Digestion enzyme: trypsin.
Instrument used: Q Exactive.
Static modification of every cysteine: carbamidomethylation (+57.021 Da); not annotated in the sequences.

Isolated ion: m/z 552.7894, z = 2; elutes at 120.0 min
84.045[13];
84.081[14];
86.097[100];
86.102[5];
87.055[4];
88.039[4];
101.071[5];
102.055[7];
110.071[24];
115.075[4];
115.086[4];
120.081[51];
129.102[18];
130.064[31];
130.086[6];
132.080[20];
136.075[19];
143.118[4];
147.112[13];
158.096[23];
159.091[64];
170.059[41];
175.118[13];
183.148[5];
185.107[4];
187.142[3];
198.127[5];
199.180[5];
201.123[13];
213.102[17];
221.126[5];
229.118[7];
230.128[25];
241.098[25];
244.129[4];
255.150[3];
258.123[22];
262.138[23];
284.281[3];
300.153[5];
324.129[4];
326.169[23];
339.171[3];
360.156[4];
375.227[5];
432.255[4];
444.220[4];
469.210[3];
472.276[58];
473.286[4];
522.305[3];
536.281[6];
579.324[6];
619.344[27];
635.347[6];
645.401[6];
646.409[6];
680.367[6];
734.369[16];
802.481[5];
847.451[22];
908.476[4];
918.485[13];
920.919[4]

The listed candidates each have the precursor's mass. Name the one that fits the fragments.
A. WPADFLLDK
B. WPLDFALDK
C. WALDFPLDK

C
Count the b and y ions that match: 4 for A, 4 for B and 9 for C.

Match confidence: firm
Fragment annotation:
- 84.081: K-NH3 immonium
- 86.097: L/I immonium
- 88.039: D immonium
- 120.081: F immonium
- 129.102: y1-H2O
- 130.086: y1-NH3
- 147.112: y1
- 159.091: W immonium
- 201.123: int. LD-CO
- 229.118: int. LD
- 230.128: a2
- 244.129: y2-H2O
- 258.123: b2
- 262.138: y2
- 300.153: int. ALD
- 326.169: int. PLD
- 360.156: int. DFP
- 375.227: y3
- 472.276: y4
- 619.344: y5
- 734.369: y6
- 847.451: y7
- 918.485: y8